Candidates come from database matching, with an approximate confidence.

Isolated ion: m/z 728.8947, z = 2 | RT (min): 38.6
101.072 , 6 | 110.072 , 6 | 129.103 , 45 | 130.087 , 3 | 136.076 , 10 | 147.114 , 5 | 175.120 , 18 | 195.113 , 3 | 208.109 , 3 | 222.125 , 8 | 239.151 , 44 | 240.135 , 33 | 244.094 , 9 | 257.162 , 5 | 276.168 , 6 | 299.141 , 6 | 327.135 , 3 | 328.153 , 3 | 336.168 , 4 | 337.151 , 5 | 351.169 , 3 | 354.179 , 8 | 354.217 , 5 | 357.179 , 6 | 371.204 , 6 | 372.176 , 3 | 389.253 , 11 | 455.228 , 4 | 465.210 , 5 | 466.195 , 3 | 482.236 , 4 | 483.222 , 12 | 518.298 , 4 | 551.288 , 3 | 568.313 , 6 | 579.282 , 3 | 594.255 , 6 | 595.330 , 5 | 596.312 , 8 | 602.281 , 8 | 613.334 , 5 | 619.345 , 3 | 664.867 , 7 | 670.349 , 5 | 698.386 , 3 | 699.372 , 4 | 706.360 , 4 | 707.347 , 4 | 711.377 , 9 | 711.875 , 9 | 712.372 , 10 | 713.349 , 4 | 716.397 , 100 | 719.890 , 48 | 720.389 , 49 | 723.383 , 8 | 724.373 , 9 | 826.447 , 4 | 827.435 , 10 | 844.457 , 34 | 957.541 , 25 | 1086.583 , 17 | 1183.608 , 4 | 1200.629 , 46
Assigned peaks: a1 101.07, y1 175.12, b2-H2O 239.15, b2-NH3 240.14, internal NE 244.09, b2 257.16, y2 276.17, internal PTE 328.15, b3-NH3 354.18, internal NEL 357.18, b3 371.20, y3 389.25, b4-H2O 482.24, b4-NH3 483.22, y4 518.30, b5-NH3 596.31, b5 613.33, y5 619.35, y11++ 664.87, y6-H2O 698.39, y6-NH3 699.37, y6 716.40, p-H2O++ 719.89, p-NH3++ 720.39, b6-H2O 723.38, b6-NH3 724.37, y7-H2O 826.45, y7-NH3 827.44, y7 844.46, y8 957.54, y9 1086.58, y10-NH3 1183.61, y10 1200.63
Likeliest peptide: QKNELQPTEITR
Match confidence: 99%
Calculated mass: 1455.7682 Da
Precursor error: +4.6 ppm
Share of listed intensity explained: 74%
Backbone bonds with an ion: 11 of 11
Source protein: Large ribosomal subunit protein mL38 (CAALFM_C203560CA, Q5AHD3)
Location: 312-323
Observed mass: 1455.775 Da

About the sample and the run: Organism of origin: Candida albicans. The study examines how loss of the main mitochondrial RNA-degrading complex (mtEXO) changes the mitochondrial proteome of Candida albicans. Proteins from mitochondria isolated from mutant and control strains were compared by LC-MS/MS. Experimental condition: material: isolated mitochondria; extract: FASP trypsin digest. Proteins were digested with trypsin. Run on LTQ Orbitrap Elite, fragmented with HCD.